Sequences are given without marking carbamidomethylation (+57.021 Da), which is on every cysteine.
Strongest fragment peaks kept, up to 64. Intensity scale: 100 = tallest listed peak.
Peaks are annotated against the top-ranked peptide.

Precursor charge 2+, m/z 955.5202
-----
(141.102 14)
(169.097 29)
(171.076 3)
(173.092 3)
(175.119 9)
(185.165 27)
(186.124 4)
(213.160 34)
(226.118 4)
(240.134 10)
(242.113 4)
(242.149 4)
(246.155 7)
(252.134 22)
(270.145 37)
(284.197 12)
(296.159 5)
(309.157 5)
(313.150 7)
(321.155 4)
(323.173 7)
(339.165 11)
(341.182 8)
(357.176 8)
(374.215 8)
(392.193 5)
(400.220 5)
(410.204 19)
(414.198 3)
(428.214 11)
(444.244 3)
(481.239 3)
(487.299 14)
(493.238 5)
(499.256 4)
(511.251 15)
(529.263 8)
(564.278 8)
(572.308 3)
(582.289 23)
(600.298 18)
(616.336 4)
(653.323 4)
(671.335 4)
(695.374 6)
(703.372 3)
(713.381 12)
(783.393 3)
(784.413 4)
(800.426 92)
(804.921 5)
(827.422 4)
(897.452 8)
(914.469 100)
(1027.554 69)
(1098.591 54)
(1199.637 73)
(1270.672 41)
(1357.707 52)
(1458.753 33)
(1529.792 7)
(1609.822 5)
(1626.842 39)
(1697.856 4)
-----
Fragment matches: 175.119 -> y1 | 246.155 -> y2 | 374.215 -> y3 | 487.299 -> y4 | 616.336 -> y5 | 703.372 -> y6 | 800.426 -> y7 | 914.469 -> y8 | 1027.554 -> y9 | 1098.591 -> y10 | 1199.637 -> y11 | 1270.672 -> y12 | 1357.707 -> y13 | 1458.753 -> y14 | 1529.792 -> y15 | 1626.842 -> y16 | 213.160 -> b2 | 284.197 -> b3 | 783.393 -> y7-NH3 | 1609.822 -> y16-NH3 | 804.921 -> y16-H2O 2+ | 185.165 -> a2 | 141.102 -> int(AP-CO) | 169.097 -> int(AP) | 173.092 -> int(AT) | 240.134 -> int(APA) | 242.149 -> int(LQ) | 252.134 -> int(PAT-H2O) | 270.145 -> int(PAT) | 341.182 -> int(APAT) | 357.176 -> int(PATS) | 400.220 -> int(TAIN) | 428.214 -> int(PATSA) | 529.263 -> int(PATSAT)
Ranked matches:
* IVAPATSATAINPSELQAR 99%
Modified residues: none
Monoisotopic mass: 1909.0269 Da
Error: -0.5 ppm
Intensity explained: 81%
Bonds covered: 17 of 18
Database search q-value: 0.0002
Precursor neutral mass: 1909.026 Da
Order not fixed by the main ion series: I1-V2

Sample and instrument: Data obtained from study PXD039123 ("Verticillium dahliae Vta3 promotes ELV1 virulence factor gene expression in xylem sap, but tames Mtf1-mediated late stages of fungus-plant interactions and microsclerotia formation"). This one is from Verticillium dahliae JR2. Experimental condition: strain: JR2; material: mycelium; medium: potato dextrose medium; time: 5 days growth; extract: GFP-Trap pull-down eluate. The protease here was trypsin. Source instrument: Q Exactive HF. Where isotope peaks gave a fragment's charge, it was converted to its singly charged m/z.